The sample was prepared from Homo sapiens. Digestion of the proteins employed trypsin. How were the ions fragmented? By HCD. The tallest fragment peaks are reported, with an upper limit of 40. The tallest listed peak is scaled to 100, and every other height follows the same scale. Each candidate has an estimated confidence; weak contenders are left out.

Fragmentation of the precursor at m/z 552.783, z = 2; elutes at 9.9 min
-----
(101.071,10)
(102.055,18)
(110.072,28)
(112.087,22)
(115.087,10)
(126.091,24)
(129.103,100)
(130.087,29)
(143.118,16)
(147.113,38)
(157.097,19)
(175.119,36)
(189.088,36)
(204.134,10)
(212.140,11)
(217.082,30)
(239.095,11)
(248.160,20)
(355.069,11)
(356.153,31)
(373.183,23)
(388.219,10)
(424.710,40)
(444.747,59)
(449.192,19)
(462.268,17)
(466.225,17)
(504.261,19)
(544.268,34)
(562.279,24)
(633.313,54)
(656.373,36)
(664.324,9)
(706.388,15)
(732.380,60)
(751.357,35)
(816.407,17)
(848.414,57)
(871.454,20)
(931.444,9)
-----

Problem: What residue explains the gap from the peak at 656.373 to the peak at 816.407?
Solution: The two peaks differ by 160.034; this matches cysteine (C) with carbamidomethylation, residue mass 160.031.

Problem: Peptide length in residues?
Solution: 9 residues in total.

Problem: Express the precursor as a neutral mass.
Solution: Applying (m/z − 1.00728) × 2 yields 1103.551 Da.

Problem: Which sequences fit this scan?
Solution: SERVALC(cam)NR, very strong, 99%

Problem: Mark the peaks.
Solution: immonium E 102.055, immonium R-NH3 112.087, y1 175.119, a2 189.088, b2 217.082, b3-NH3 356.153, b3 373.183, y7++ 444.747, y3 449.192, parent-NH3++ 544.268, y4 562.279, y5 633.313, b6 656.373, y6 732.380, b7 816.407, y7-NH3 871.454

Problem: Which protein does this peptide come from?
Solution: Ropporin-1A (ROPN1, Q9HAT0), residues 56 to 64.

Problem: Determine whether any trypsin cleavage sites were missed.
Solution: 1, namely after R3.

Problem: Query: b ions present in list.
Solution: b2, b3, b6 and b7.